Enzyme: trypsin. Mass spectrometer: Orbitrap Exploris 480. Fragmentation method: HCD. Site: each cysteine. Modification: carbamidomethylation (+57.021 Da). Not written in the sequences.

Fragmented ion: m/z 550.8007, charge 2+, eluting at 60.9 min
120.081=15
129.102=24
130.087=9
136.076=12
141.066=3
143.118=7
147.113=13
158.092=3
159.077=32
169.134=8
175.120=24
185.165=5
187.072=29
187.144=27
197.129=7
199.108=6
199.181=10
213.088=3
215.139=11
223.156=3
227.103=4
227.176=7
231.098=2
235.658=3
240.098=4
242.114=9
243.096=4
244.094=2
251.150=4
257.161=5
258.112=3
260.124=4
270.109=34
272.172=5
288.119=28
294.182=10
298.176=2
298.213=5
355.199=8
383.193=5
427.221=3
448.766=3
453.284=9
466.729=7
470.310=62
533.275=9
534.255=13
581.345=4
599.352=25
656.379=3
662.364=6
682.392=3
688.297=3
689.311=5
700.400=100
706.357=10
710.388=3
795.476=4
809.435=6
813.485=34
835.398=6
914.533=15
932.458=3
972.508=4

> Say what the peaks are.
158.09 [y1-NH3] | 159.08 [a2] | 169.13 [PV-CO internal] | 175.12 [y1] | 187.07 [b2] | 187.14 [TL-CO internal] | 197.13 [PV internal] | 199.11 [EP-CO internal] | 213.09 [TE-H2O internal] | 215.14 [TL internal] | 227.10 [EP internal] | 231.10 [TE internal] | 257.16 [y2-NH3] | 260.12 [a3] | 270.11 [b3-H2O] | 288.12 [b3] | 383.19 [b4-H2O] | 427.22 [TEPV internal] | 448.77 [y8-H2O++] | 453.28 [y4-NH3] | 470.31 [y4] | 581.35 [y5-H2O] | 599.35 [y5] | 682.39 [y6-H2O] | 700.40 [y6] | 795.48 [y7-H2O] | 813.49 [y7] | 914.53 [y8]

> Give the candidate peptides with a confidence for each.
1. DATLTEPVVR - confident

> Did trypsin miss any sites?
Count: 0.